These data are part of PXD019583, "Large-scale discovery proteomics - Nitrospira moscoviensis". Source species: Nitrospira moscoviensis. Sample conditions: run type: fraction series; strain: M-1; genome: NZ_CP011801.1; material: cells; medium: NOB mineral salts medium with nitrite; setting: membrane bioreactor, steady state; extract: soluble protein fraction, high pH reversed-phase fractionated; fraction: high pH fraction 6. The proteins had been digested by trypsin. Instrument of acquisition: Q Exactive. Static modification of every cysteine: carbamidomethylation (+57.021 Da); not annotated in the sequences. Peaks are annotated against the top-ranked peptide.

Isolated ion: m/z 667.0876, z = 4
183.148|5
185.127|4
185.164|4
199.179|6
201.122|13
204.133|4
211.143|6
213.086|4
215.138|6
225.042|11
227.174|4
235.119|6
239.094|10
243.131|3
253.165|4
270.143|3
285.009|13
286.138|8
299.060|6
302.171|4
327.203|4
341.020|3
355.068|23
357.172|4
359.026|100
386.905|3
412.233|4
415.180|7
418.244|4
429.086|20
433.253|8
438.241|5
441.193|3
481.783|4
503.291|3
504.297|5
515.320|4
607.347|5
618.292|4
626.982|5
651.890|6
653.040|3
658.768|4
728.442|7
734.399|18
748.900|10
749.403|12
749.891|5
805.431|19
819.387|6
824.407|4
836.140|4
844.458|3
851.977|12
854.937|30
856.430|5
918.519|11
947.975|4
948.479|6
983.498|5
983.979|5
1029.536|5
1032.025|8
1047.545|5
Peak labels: y13^2 = 748.900, y15^2 = 854.937, y16^2 = 947.975, y17^2 = 983.498, y18^2 = 1032.025, b2 = 201.122, b3 = 302.171, y13^2+i = 749.403, y16^2+i = 948.479
Assignment: SLTAETPAWPDFHPDRDLVALASR
Confidence: 0.90
Chemical formula: C119H181N33O37 | Precursor mass error: -3.1 ppm | Explained intensity: 17% | Bonds covered: 7 of 23 | Neutral mass: 2664.321 Da | Stretches of unproven order: S1-L2, A4-T6, P10-D11, F12-R24
Probably co-isolated: GDIEIAPLAFMR (2+, m/z 666.85): b3 = 286.138, b4 = 415.180, y6 = 734.399, y8 = 918.519